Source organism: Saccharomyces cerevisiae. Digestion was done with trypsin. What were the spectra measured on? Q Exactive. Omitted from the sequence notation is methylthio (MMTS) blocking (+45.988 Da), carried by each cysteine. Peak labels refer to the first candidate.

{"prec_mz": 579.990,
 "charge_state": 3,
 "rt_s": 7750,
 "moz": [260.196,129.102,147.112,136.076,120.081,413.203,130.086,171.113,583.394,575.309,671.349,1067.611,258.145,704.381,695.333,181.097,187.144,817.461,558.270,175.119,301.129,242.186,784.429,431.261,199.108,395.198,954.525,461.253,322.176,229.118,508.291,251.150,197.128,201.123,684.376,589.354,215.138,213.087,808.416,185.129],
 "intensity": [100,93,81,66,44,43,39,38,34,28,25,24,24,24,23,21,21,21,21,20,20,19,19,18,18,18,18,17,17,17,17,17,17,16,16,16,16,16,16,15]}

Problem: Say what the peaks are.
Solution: y1 147.112; y2 260.196; y5 589.354; y6 704.381; y7 817.461; y8 954.525; y9 1067.611; y11 2+ 684.376; b2 171.113; b3 258.145; b5 508.291; b6 671.349; b7 784.429; b8 2+ 461.253; b10 2+ 575.309; y1-H2O 129.102; y1-NH3 130.086; y2-H2O 242.186; int LT-CO 187.144; int LT-H2O 197.128; int SL 201.123; int LT 215.138; int LD 229.118; int LH 251.150; int HY 301.129; imm. Y 136.076

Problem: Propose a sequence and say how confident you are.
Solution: {"LGSLHYIHLDLTDLK": "99%"}

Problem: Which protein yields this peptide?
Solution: Probable oxidoreductase ENV9 (ENV9, Q08651), residues 88 to 102.

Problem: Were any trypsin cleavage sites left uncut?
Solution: No.

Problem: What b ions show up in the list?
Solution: b2, b3, b5, b6, b7, b8 and b10.

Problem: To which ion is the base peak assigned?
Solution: Assignment for m/z 260.196: y2, i.e. the last 2 residues (LK), charge 1+.